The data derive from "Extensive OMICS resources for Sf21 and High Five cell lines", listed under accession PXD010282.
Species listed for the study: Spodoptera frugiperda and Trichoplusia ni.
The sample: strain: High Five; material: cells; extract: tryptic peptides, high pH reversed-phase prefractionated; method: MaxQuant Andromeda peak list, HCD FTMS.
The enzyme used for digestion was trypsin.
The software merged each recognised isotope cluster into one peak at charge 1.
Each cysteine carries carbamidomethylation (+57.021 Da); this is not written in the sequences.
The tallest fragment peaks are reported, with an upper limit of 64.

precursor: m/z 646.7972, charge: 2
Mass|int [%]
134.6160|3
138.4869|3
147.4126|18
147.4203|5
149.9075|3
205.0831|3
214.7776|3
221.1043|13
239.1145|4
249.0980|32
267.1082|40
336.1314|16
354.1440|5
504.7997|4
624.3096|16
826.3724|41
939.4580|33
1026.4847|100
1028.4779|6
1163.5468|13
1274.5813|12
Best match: EHSLSDANYTR
Posterior probability: 99%
Also possible: none close
Chemical formula: C53H81N17O21
Calculated monoisotopic mass: 1291.5793 Da
Share of listed intensity explained: 81%
Bond coverage: 5 of 10
Precursor neutral mass: 1291.580 Da
Order taken from the database: S5-D6, A7-R11
Peak assignments: 1026.4847 = y9; 826.3724 = y7; 267.1082 = b2; 939.4580 = y8; 249.0980 = b2-H2O; 624.3096 = y5; 336.1314 = b3-H2O; 1163.5468 = y10; 354.1440 = b3; 239.1145 = a2